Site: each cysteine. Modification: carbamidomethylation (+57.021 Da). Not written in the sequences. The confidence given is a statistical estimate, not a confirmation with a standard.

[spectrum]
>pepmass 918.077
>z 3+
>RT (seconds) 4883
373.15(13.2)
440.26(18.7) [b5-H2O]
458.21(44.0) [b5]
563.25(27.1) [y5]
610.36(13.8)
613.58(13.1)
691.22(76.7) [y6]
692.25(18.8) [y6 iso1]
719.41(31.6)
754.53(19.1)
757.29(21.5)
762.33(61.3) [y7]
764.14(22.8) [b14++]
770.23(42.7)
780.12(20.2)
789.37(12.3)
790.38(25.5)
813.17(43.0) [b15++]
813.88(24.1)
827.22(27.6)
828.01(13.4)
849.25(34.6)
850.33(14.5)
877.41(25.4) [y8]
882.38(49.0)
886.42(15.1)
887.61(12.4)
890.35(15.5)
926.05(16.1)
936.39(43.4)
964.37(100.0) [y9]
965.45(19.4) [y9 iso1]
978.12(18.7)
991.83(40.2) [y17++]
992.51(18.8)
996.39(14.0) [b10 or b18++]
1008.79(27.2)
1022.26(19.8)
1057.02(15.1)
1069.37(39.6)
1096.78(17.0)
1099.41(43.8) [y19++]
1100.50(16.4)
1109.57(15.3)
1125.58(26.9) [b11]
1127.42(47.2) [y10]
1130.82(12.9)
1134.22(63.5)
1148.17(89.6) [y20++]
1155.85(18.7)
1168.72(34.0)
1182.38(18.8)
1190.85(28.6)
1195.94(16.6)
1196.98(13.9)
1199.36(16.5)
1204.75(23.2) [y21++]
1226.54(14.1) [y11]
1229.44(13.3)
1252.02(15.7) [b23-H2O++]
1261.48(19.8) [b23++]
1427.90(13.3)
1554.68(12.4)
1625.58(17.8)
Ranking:
* STGVLPTNPEESWQVYSS[Formyl]AQDSEGR (0.55)
* STGVLPTNPEESWQVYS[Formyl]SAQDSEGR (0.30)
The doubt is over which residue is modified.
Neutral mass: 2751.209 Da

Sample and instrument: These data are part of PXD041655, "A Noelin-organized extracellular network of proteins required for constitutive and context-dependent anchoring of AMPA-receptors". Organisms in this study: Mus musculus and Rattus norvegicus. The sample: method: Orbitrap Elite, nanoLC-MS/MS, CID top-10, positive; genotype: wild type; treatment: affinity purification with anti-His-tag antibody. Peptides were produced with trypsin as the protease. Spectra were acquired by CID fragmentation. Fragments were measured at unit resolution, so match them within 0.5 m/z.